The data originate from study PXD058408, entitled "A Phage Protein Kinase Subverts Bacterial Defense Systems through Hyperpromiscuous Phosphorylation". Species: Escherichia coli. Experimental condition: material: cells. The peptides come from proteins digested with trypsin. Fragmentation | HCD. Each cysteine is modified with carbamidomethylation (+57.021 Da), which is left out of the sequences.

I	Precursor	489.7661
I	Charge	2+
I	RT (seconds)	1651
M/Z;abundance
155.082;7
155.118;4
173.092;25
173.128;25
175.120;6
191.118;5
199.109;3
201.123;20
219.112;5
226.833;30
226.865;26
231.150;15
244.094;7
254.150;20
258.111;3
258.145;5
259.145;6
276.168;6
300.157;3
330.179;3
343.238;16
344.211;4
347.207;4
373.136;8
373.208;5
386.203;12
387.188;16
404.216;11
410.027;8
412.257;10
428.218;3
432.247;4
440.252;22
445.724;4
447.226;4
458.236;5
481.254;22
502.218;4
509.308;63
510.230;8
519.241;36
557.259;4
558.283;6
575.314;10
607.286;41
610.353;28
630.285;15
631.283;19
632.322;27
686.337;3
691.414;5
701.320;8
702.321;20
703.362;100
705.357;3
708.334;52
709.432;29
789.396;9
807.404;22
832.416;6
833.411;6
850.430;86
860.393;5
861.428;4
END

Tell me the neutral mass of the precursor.
In daltons, 977.518, from (m/z − 1.00728) × 2.

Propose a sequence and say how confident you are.
KFAIDQEK 99%

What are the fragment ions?
m/z 258.145: y2-H2O
m/z 259.145: b2-NH3
m/z 276.168: b2
m/z 300.157: internal AID
m/z 330.179: b3-NH3
m/z 347.207: b3
m/z 373.136: internal DQE
m/z 386.203: y3-H2O
m/z 387.188: y3-NH3
m/z 404.216: y3
m/z 447.226: internal FAID
m/z 481.254: prec-NH3²⁺
m/z 502.218: y4-NH3
m/z 519.241: y4
m/z 558.283: b5-NH3
m/z 575.314: b5
m/z 632.322: y5
m/z 686.337: y6-NH3
m/z 703.362: y6
m/z 832.416: b7
m/z 833.411: y7-NH3
m/z 850.430: y7

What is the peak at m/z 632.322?
The identity of the m/z 632.322 peak is y5: the last 5 residues (IDQEK), charge 1+.

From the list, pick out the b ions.
b2, b3, b5 and b7.